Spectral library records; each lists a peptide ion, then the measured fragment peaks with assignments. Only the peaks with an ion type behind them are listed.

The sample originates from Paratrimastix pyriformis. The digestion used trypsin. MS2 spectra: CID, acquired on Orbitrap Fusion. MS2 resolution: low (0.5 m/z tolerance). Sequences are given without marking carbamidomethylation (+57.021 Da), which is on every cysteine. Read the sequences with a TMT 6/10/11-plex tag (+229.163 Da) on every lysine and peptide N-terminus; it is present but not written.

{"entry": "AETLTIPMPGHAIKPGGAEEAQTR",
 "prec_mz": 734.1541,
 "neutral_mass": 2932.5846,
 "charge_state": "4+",
 "masses": [531.24, 565.44, 616.91, 640.62, 644.42, 687.05, 689.33, 692.91, 725.06, 727.39, 728.25, 743.65, 745.43, 746.60, 840.42, 841.53, 847.57, 858.53, 859.57, 876.18, 924.48, 990.06, 1015.54, 1016.64, 1038.53, 1086.70, 1087.67],
 "heights": [872, 1461, 9999, 1935, 788, 1921, 753, 8861, 967, 1639, 595, 1533, 1854, 671, 1809, 1033, 740, 3430, 1356, 886, 4248, 644, 1489, 1227, 3545, 1479, 628],
 "assignment": ["b3", "y14^3+", "y16^3+", "b14^3+", "b4", "y11^2+ or y18-H2O^3+", "b11^2+", "y18^3+", "b12^2+", "b5-H2O", "b5-H2O M+1", "y12^2+", "b5", "b5 M+1", "b6-H2O", "b6-H2O M+1", "y14^2+", "b6", "b6 M+1", "y15^2+", "y16^2+", "y17^2+", "y10", "y10 M+1", "y18^2+", "b8", "b8 M+1"]}
Estimated probability: 0.99